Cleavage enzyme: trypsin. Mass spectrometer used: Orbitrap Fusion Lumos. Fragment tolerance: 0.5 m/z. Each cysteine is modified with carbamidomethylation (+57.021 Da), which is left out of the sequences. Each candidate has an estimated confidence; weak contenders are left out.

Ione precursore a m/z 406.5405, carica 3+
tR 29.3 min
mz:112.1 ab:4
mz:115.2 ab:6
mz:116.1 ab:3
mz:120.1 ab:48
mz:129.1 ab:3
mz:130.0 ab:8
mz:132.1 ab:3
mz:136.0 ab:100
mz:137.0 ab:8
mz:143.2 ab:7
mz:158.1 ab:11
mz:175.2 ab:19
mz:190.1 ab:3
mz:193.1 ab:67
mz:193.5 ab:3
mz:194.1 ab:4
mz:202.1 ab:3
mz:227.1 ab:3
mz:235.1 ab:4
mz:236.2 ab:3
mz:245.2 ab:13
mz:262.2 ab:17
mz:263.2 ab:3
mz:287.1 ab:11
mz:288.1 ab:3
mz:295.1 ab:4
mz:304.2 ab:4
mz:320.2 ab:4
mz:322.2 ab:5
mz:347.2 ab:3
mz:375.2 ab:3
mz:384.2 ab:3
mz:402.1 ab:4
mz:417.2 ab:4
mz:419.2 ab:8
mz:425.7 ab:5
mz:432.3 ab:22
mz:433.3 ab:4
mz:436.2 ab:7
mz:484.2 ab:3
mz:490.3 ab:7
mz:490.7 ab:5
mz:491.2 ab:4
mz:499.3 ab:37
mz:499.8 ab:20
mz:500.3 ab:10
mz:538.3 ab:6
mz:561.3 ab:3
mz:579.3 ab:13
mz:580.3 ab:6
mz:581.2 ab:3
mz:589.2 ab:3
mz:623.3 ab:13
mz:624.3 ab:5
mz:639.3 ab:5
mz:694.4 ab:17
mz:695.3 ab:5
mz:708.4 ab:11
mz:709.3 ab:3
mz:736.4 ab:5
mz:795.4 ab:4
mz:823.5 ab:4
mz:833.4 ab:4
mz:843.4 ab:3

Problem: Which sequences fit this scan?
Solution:
- GYFRDFGLSR - almost certain, 99%

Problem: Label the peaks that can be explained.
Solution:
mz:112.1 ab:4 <n/a>
mz:115.2 ab:6 <n/a>
mz:116.1 ab:3 <n/a>
mz:120.1 ab:48 <F immonium>
mz:129.1 ab:3 <n/a>
mz:130.0 ab:8 <n/a>
mz:132.1 ab:3 <n/a>
mz:136.0 ab:100 <Y immonium>
mz:137.0 ab:8 <n/a>
mz:143.2 ab:7 <n/a>
mz:158.1 ab:11 <y_1-17>
mz:175.2 ab:19 <y_1>
mz:190.1 ab:3 <n/a>
mz:193.1 ab:67 <a_2>
mz:193.5 ab:3 <n/a>
mz:194.1 ab:4 <n/a>
mz:202.1 ab:3 <n/a>
mz:227.1 ab:3 <n/a>
mz:235.1 ab:4 <n/a>
mz:236.2 ab:3 <n/a>
mz:245.2 ab:13 <y_2-17>
mz:262.2 ab:17 <y_2>
mz:263.2 ab:3 <n/a>
mz:287.1 ab:11 <n/a>
mz:288.1 ab:3 <n/a>
mz:295.1 ab:4 <n/a>
mz:304.2 ab:4 <n/a>
mz:320.2 ab:4 <b_5(2+)>
mz:322.2 ab:5 <n/a>
mz:347.2 ab:3 <n/a>
mz:375.2 ab:3 <y_3>
mz:384.2 ab:3 <n/a>
mz:402.1 ab:4 <n/a>
mz:417.2 ab:4 <n/a>
mz:419.2 ab:8 <n/a>
mz:425.7 ab:5 <y_7(2+)>
mz:432.3 ab:22 <y_4>
mz:433.3 ab:4 <y_4 isotope>
mz:436.2 ab:7 <n/a>
mz:484.2 ab:3 <n/a>
mz:490.3 ab:7 <n/a>
mz:490.7 ab:5 <n/a>
mz:491.2 ab:4 <n/a>
mz:499.3 ab:37 <y_8(2+)>
mz:499.8 ab:20 <n/a>
mz:500.3 ab:10 <n/a>
mz:538.3 ab:6 <n/a>
mz:561.3 ab:3 <n/a>
mz:579.3 ab:13 <y_5>
mz:580.3 ab:6 <y_5 isotope>
mz:581.2 ab:3 <n/a>
mz:589.2 ab:3 <n/a>
mz:623.3 ab:13 <n/a>
mz:624.3 ab:5 <n/a>
mz:639.3 ab:5 <b_5>
mz:694.4 ab:17 <y_6>
mz:695.3 ab:5 <y_6 isotope>
mz:708.4 ab:11 <n/a>
mz:709.3 ab:3 <n/a>
mz:736.4 ab:5 <n/a>
mz:795.4 ab:4 <n/a>
mz:823.5 ab:4 <n/a>
mz:833.4 ab:4 <n/a>
mz:843.4 ab:3 <b_7>

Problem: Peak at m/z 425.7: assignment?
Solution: That's y_7(2+) at m/z 425.7, in other words the last 7 residues (RDFGLSR), charge 2+.

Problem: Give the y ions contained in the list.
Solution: y1, y2, y3, y4, y5, y6, y7 and y8.